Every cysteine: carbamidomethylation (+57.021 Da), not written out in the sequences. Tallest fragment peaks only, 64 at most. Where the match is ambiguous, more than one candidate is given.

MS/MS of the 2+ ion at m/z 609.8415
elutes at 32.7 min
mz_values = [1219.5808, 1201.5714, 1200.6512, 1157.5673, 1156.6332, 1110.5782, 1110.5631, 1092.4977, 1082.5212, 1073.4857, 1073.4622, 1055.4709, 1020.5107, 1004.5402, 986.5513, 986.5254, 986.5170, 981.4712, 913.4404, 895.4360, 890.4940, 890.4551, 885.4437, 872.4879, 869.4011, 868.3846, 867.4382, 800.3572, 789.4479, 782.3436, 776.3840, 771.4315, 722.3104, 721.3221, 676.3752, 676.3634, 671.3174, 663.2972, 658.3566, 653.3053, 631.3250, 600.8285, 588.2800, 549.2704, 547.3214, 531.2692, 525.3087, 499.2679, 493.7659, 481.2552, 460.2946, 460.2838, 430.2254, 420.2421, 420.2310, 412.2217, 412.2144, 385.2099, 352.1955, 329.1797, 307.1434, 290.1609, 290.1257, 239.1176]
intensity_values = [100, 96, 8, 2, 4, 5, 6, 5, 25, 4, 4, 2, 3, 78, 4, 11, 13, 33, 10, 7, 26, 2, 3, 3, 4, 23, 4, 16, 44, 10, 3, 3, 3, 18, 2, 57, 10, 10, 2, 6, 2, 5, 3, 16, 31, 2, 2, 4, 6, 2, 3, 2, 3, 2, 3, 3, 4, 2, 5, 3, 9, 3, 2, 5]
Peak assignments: 1004.54 (y9), 676.36 (y6), 789.45 (y7), 547.32 (y5), 890.49 (y8), 986.53 (y9-H2O), 493.77 (y9-H2O 2+), 600.83 (precursor-H2O 2+), 329.18 (b3), 430.23 (b4), 872.49 (y8-H2O), 771.43 (y7-H2O), 412.22 (b4-H2O), 460.28 (y4), 525.31 (b5-H2O), 658.36 (y6-H2O)
Likeliest peptide: TINTLESATLR
How sure: confident
Could also be: -
Chemical formula: C51H91N15O19
Error: +5.6 ppm
Matched intensity: 35%
Backbone bonds with an ion: 6 of 10

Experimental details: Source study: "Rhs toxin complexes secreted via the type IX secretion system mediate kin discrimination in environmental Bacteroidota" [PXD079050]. The biological source of the sample is Chryseobacterium nematophagum. Experimental condition: material: culture supernatant (secreted proteins); genotype: wild type; time: overnight culture; extract: TCA precipitation. Proteins were subjected to digestion with trypsin. For these measurements the instrument was timsTOF HT.